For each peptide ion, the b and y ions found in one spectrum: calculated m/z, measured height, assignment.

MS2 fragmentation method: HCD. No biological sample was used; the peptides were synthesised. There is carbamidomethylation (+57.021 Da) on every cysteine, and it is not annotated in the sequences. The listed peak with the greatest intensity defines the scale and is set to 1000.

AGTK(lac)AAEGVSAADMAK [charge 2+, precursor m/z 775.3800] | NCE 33
129.066, int 42 "b2";
147.113, int 555 "y1";
218.150, int 298 "y2";
230.114, int 77 "b3";
349.190, int 263 "y3";
430.230, int 162 "b4";
464.217, int 323 "y4";
501.267, int 156 "b5";
535.254, int 190 "y5";
572.304, int 66 "b6";
601.288, int 54 "b13 2+";
606.292, int 165 "y6";
693.324, int 552 "y7";
792.392, int 186 "y8";
849.413, int 841 "y9";
857.436, int 48 "b9";
944.468, int 101 "b10";
978.456, int 582 "y10";
1049.493, int 1000 "y11";
1120.530, int 950 "y12";
1320.646, int 91 "y13"

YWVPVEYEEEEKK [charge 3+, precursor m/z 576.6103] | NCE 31
147.113, int 504 "y1";
275.208, int 161 "y2";
331.671, int 25 "y5 2+";
350.150, int 667 "b2";
396.193, int 10 "y6 2+";
404.250, int 109 "y3";
449.218, int 99 "b3";
477.724, int 14 "y7 2+";
533.293, int 101 "y4";
546.271, int 49 "b4";
591.780, int 84 "y9 2+";
640.306, int 1000 "y10 2+";
662.336, int 83 "y5";
689.840, int 228 "y11 2+";
774.382, int 33 "b6";
791.378, int 186 "y6";
937.445, int 26 "b7";
954.441, int 151 "y7";
1066.488, int 42 "b8";
1083.484, int 322 "y8";
1182.552, int 199 "y9";
1279.605, int 85 "y10";
1453.616, int 6 "b11"

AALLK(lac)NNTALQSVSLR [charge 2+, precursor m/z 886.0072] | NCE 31
143.081, int 111 "b2";
175.119, int 416 "y1";
256.166, int 1000 "b3";
288.203, int 108 "y2";
369.250, int 131 "b4";
375.235, int 414 "y3";
474.303, int 112 "y4";
485.272, int 48 "b9 2+";
561.336, int 195 "y5";
569.366, int 114 "b5";
689.394, int 209 "y6";
701.886, int 6 "y12 2+";
797.452, int 36 "b7";
802.478, int 174 "y7";
873.515, int 344 "y8";
898.499, int 67 "b8";
974.563, int 137 "y9";
1088.606, int 425 "y10";
1202.649, int 358 "y11";
1297.711, int 7 "b12";
1402.765, int 222 "y12";
1515.849, int 21 "y13"

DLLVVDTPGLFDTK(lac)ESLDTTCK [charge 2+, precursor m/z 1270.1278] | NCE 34
147.113, int 59 "y1";
229.118, int 727 "b2";
342.202, int 1000 "b3";
441.271, int 350 "b4";
540.339, int 78 "b5"

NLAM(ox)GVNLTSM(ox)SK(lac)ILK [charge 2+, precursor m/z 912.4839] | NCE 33
147.113, int 335 "y1";
228.134, int 1000 "b2";
260.197, int 317 "y2";
299.171, int 793 "b3";
373.281, int 142 "y3";
446.207, int 140 "b4";
503.228, int 93 "b5";
573.397, int 180 "y4";
602.297, int 160 "b6";
660.429, int 246 "y5";
807.464, int 117 "y6";
829.424, int 36 "b8";
894.496, int 285 "y7";
995.544, int 497 "y8";
1108.628, int 181 "y9";
1222.671, int 548 "y10";
1321.740, int 59 "y11";
1378.761, int 219 "y12";
1525.796, int 57 "y13";
1596.833, int 37 "y14"

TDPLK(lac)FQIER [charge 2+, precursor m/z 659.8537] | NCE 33
175.119, int 1000 "y1";
217.082, int 213 "b2";
304.162, int 127 "y2";
314.135, int 108 "b3";
417.246, int 97 "y3";
427.219, int 61 "b4";
446.748, int 47 "y6 2+";
545.304, int 172 "y4";
551.816, int 216 "y8 2+";
627.335, int 45 "b5";
692.373, int 760 "y5";
892.489, int 634 "y6";
1005.573, int 246 "y7";
1102.625, int 119 "y8"

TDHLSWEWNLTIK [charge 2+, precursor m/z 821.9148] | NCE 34
147.113, int 303 "y1";
217.082, int 22 "b2";
260.197, int 157 "y2";
354.141, int 1000 "b3";
361.245, int 146 "y3";
467.225, int 213 "b4";
474.329, int 101 "y4";
528.233, int 20 "b8 2+";
554.257, int 119 "b5";
588.372, int 100 "y5";
641.796, int 24 "b10 2+";
692.320, int 31 "b11 2+";
713.878, int 88 "y11 2+";
740.336, int 51 "b6";
774.451, int 151 "y6";
869.379, int 174 "b7";
903.493, int 136 "y7";
1055.458, int 93 "b8";
1089.573, int 125 "y8";
1169.501, int 144 "b9";
1176.605, int 525 "y9";
1282.585, int 78 "b10";
1289.689, int 201 "y10"

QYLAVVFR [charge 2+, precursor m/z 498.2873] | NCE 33
175.119, int 355 "y1";
292.129, int 92 "b2";
322.187, int 201 "y2";
405.213, int 42 "b3";
421.256, int 455 "y3";
520.324, int 599 "y4";
591.361, int 955 "y5";
704.445, int 1000 "y6";
867.509, int 150 "y7"

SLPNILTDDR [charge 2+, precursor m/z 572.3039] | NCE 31
175.119, int 354 "y1";
201.123, int 239 "b2";
290.146, int 576 "y2";
298.176, int 32 "b3";
310.156, int 31 "y5 2+";
405.173, int 150 "y3";
412.219, int 56 "b4";
423.719, int 11 "y7 2+";
472.246, int 1000 "y8 2+";
506.221, int 591 "y4";
525.303, int 15 "b5";
528.788, int 4 "y9 2+";
619.305, int 847 "y5";
732.389, int 500 "y6";
846.432, int 475 "y7";
854.462, int 5 "b8";
943.484, int 792 "y8";
1056.568, int 3 "y9"

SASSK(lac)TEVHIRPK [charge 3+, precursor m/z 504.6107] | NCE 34
147.113, int 103 "y1";
159.076, int 700 "b2";
244.166, int 247 "y2";
246.108, int 58 "b3";
325.708, int 140 "y5 2+";
375.243, int 98 "y6 2+";
400.267, int 377 "y3";
439.764, int 49 "y7 2+";
490.288, int 377 "y8 2+";
513.351, int 386 "y4";
590.346, int 436 "y9 2+";
633.862, int 548 "y10 2+";
650.410, int 687 "y5";
677.378, int 1000 "y11 2+";
712.896, int 95 "y12 2+";
749.478, int 362 "y6";
878.521, int 322 "y7";
979.568, int 608 "y8";
1179.684, int 73 "y9"

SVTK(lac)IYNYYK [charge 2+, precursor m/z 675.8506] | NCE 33
147.113, int 237 "y1";
187.108, int 530 "b2";
288.155, int 97 "b3";
310.176, int 384 "y2";
473.239, int 255 "y3";
488.271, int 61 "b4";
532.277, int 53 "y7 2+";
582.800, int 72 "y8 2+";
587.282, int 317 "y4";
601.356, int 24 "b5";
750.346, int 871 "y5";
863.430, int 1000 "y6";
1063.546, int 354 "y7";
1164.594, int 578 "y8"

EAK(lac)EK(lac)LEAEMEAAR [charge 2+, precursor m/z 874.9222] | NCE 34
175.119, int 296 "y1";
201.087, int 54 "b2";
246.156, int 104 "y2";
317.193, int 119 "y3";
401.203, int 501 "b3";
446.236, int 132 "y4";
530.246, int 44 "b4";
577.276, int 278 "y5";
706.319, int 263 "y6";
730.362, int 31 "b5";
774.882, int 18 "y12 2+";
777.356, int 573 "y7";
843.446, int 22 "b6";
906.399, int 959 "y8";
1019.483, int 1000 "y9";
1043.526, int 22 "b8";
1219.599, int 582 "y10";
1348.641, int 549 "y11";
1548.757, int 49 "y12"